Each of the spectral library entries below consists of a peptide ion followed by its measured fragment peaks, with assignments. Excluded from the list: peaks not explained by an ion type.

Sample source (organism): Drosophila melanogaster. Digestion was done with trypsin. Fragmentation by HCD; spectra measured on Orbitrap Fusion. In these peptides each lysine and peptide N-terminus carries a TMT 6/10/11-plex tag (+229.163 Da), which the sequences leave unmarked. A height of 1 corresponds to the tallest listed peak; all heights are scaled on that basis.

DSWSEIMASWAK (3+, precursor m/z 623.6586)
159.091 : 0.32 "imm(W)"; 175.090 : 0.02 "MA-CO internal"; 199.071 : 0.04 "SE-H2O internal"; 203.085 : 0.02 "MA internal"; 217.081 : 0.02 "SE internal";
230.170 : 0.19 "intact tag"; 246.123 : 0.05 "SW-CO internal"; 274.118 : 0.03 "SW internal"; 308.686 : 0.05 "y3-NH3++"; 317.200 : 0.02 "y3++";
345.196 : 0.05 "b1"; 376.275 : 0.49 "y1"; 432.228 : 0.07 "b2"; 447.312 : 0.86 "y2"; 590.312 : 0.05 "a3";
618.307 : 0.13 "b3"; 633.391 : 0.24 "y3"; 677.345 : 0.03 "a4"; 687.329 : 0.12 "b4-H2O"; 702.411 : 0.02 "y4-H2O";
705.339 : 0.15 "b4"; 720.423 : 0.26 "y4"; 773.450 : 0.03 "y5-H2O"; 791.459 : 0.15 "y5"; 806.386 : 0.13 "a5";
816.371 : 0.08 "b5-H2O"; 834.381 : 1.00 "b5"; 919.471 : 0.06 "a6"; 922.500 : 0.05 "y6"; 947.465 : 0.40 "b6";
1078.504 : 0.07 "b7"; 1149.542 : 0.03 "b8"; 1150.543 : 0.04 "b8 isotope"; 1218.563 : 0.06 "b9-H2O"; 1219.565 : 0.08 "b9-H2O isotope"
Probability correct: 0.99

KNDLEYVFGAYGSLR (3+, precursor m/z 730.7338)
120.081 : 0.22 "imm(F)"; 136.075 : 0.31 "imm(Y)"; 158.092 : 0.08 "y1-NH3"; 175.119 : 0.30 "y1"; 230.170 : 0.82 "intact tag";
271.176 : 0.07 "y2-NH3"; 276.134 : 0.05 "FGA internal"; 288.202 : 0.05 "y2"; 408.751 : 1.00 "b3++"; 432.255 : 0.07 "y4";
465.293 : 0.11 "b4++"; 529.814 : 0.80 "b5++"; 595.318 : 0.08 "y5"; 611.346 : 0.50 "b6++"; 660.880 : 0.18 "b7++";
661.381 : 0.29 "b7++ isotope"; 666.357 : 0.08 "y6"; 723.377 : 0.34 "y7"; 725.066 : 0.05 "precursor-NH3+++"; 734.414 : 0.05 "b8++";
734.915 : 0.07 "b8++ isotope"; 762.925 : 0.12 "b9++"; 798.444 : 0.05 "b10++"; 816.496 : 0.07 "b3"; 870.445 : 0.48 "y8";
969.513 : 0.18 "y9"; 1058.623 : 0.13 "b5"; 1132.575 : 0.13 "y10"; 1133.578 : 0.18 "y10 isotope"; 1221.687 : 0.06 "b6";
1222.688 : 0.06 "b6 isotope"; 1261.619 : 0.09 "y11"; 1262.623 : 0.10 "y11 isotope"; 1374.701 : 0.12 "y12"; 1375.704 : 0.16 "y12 isotope"
Probability correct: 0.99

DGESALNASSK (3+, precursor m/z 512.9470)
230.170 : 0.44 "intact tag"; 376.275 : 0.45 "y1"; 463.307 : 0.55 "y2"; 531.260 : 0.20 "b3"; 550.339 : 0.63 "y3";
590.298 : 0.08 "a4"; 600.282 : 0.27 "b4-H2O"; 618.293 : 0.54 "b4"; 621.376 : 0.23 "y4"; 661.335 : 0.31 "a5";
671.319 : 0.13 "b5-H2O"; 689.330 : 1.00 "b5"; 718.392 : 0.07 "y5-NH3"; 735.421 : 0.15 "y5"; 774.419 : 0.07 "a6";
802.414 : 0.28 "b6"
Probability correct: 0.99

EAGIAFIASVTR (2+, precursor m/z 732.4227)
120.081 : 0.16 "imm(F)"; 175.119 : 0.28 "y1"; 230.169 : 1.00 "intact tag"; 259.139 : 0.11 "y2-NH3"; 331.217 : 0.17 "a1";
359.212 : 0.30 "b1"; 430.248 : 0.11 "b2"; 487.270 : 0.20 "b3"; 533.302 : 0.06 "y5"; 572.359 : 0.11 "a4";
600.354 : 0.19 "b4"; 671.391 : 0.37 "b5"; 793.454 : 0.07 "y7"; 818.458 : 0.41 "b6"; 864.491 : 0.13 "y8";
931.543 : 0.12 "b7"; 1002.581 : 0.07 "b8"; 1034.596 : 0.11 "y10"; 1105.632 : 0.21 "y11"; 1106.636 : 0.24 "y11 isotope"
Probability correct: 0.99

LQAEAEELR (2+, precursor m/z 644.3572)
158.092 : 0.18 "y1-NH3"; 175.119 : 0.68 "y1"; 200.103 : 0.03 "QA internal"; 201.087 : 0.12 "AE internal"; 230.170 : 0.95 "intact tag";
259.092 : 0.05 "EE internal"; 271.176 : 0.18 "y2-NH3"; 288.202 : 1.00 "y2"; 312.118 : 0.06 "EAE-H2O internal"; 315.258 : 0.32 "a1";
329.144 : 0.04 "QAE internal"; 330.129 : 0.07 "EAE internal"; 343.253 : 0.41 "b1"; 400.218 : 0.04 "y3-NH3"; 417.244 : 0.26 "y3";
443.317 : 0.07 "a2"; 471.312 : 0.37 "b2"; 514.354 : 0.06 "a3"; 542.349 : 0.25 "b3"; 546.287 : 0.04 "y4";
617.324 : 0.34 "y5"; 635.352 : 0.05 "precursor-H2O++"; 635.846 : 0.06 "precursor-NH3++"; 671.391 : 0.63 "b4"; 714.433 : 0.05 "a5";
742.428 : 0.47 "b5"; 746.367 : 0.10 "y6"; 817.403 : 0.28 "y7"; 843.476 : 0.13 "a6"; 871.470 : 0.71 "b6";
927.451 : 0.09 "y8-H2O"; 928.435 : 0.11 "y8-NH3"; 945.462 : 0.42 "y8"; 972.518 : 0.16 "a7"; 1000.512 : 0.75 "b7";
1113.603 : 0.04 "b8"
Probability correct: 0.99

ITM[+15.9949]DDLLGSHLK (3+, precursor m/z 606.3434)
225.097 : 0.06 "SH internal"; 230.169 : 0.60 "intact tag"; 251.150 : 0.03 "HL internal"; 282.119 : 0.05 "GSH internal"; 313.712 : 0.25 "y3++";
315.258 : 0.10 "a1"; 343.253 : 0.14 "b1"; 357.228 : 0.07 "y4++"; 376.274 : 1.00 "y1"; 385.738 : 0.09 "y5++";
395.202 : 0.04 "LGSH internal"; 442.280 : 0.07 "y6++"; 444.300 : 0.12 "b2"; 489.358 : 0.71 "y2"; 498.822 : 0.05 "y7++";
585.012 : 0.18 "precursor-CH4SO+++"; 591.336 : 0.05 "b3"; 626.417 : 0.22 "y3"; 642.363 : 0.15 "b4-CH4SO"; 706.361 : 0.05 "b4";
713.449 : 0.09 "y4"; 752.459 : 0.04 "y5-H2O"; 757.390 : 0.55 "b5-CH4SO"; 770.470 : 0.42 "y5"; 821.389 : 0.42 "b5";
870.474 : 0.26 "b6-CH4SO"; 883.554 : 0.10 "y6"; 934.473 : 0.24 "b6"; 983.558 : 0.09 "b7-CH4SO"; 1040.579 : 0.07 "b8-CH4SO";
1104.576 : 0.04 "b8"; 1127.610 : 0.06 "b9-CH4SO"; 1191.609 : 0.03 "b9"
Probability correct: 0.99